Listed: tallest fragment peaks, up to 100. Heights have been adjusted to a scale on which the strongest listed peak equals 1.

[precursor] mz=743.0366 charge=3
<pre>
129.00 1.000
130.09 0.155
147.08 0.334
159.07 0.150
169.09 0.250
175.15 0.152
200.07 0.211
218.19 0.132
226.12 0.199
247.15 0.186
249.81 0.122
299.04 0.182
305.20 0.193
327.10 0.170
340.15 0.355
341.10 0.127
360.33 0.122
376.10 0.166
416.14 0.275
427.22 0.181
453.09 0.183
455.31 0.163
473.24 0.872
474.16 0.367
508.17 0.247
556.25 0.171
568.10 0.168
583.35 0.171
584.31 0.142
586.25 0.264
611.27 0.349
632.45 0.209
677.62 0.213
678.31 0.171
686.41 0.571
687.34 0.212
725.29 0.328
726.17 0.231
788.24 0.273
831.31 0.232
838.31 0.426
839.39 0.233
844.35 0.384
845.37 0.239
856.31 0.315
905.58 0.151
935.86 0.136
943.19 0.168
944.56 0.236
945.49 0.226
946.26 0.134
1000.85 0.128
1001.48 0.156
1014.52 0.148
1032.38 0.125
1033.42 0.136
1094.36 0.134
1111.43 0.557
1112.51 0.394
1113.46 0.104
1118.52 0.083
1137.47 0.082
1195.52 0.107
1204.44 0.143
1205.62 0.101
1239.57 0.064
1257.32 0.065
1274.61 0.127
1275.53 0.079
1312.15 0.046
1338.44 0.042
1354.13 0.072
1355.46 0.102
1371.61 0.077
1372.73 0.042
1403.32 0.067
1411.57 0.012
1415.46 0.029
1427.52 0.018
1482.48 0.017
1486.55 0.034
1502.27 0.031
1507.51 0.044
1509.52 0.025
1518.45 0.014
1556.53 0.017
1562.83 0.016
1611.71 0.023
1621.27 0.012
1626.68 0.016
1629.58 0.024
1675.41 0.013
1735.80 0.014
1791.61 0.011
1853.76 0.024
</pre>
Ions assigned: 147.08 (y1 +K), 218.19 (y2 +A), 305.20 (y3 +S), 376.10 (y4 +A), 473.24 (y5 +P), 586.25 (y6 +L), 844.35 (y9 +GNS), 1032.38 (y11 +ST), 1274.61 (y14 +AGN), 1371.61 (y15 +P), 943.19 (y22^2+), 159.07 (b2 +TG), 856.31 (b11), 1195.52 (b15), 129.00 (y1-H2O), 200.07 (y2-H2O), 455.31 (y5-H2O), 1014.52 (y11-H2O), 905.58 (y21-H2O^2+), 453.09 (b6-H2O), 725.29 (b10-H2O), 838.31 (b11-H2O), 686.41 (y15^2+ or b9), 474.16 (y5 iso1), 839.39 (b11-H2O iso1), 845.37 (y9 iso1), 1275.53 (y14 iso1), 1372.73 (y15 iso1)
Peptide matches:
* TGSPGAGGTGIPAGNSTGNSLPASAK (confidence 99%)
Mods: none | Molecular formula: C91H151N29O36 | Theoretical neutral mass: 2226.0877 Da | Precursor error: +0.1 ppm | Matched intensity: 46% | Cleavages seen: 12 of 25 | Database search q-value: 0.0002 | Protein's organism: Xenopus laevis | Neutral mass: 2226.088 Da | Order not shown by the fragments: T1-G2, S3-P4, G5-I11, A13-N15, S16-T17, G18-S20

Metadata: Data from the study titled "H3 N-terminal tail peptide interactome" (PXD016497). Source organism: Xenopus laevis. The study asks why the histone variant H3.3, and in particular its serine 31, is required for Xenopus gastrulation. Biotinylated H3.3 N-terminal tail peptides (wild type, S31A, phospho-mimic S31D) were used as baits in pull-downs from interphase or mitotic Xenopus egg extracts to identify proteins attracted or repelled by the S31 change. Experimental condition: material: egg extract; extract: biotinylated H3.3 N-terminal tail peptide pull-down, streptavidin beads. Peptides were produced with trypsin as the protease. The spectra come from Orbitrap Fusion, and fragmentation was by HCD. Fragment m/z values are accurate only to about 0.5.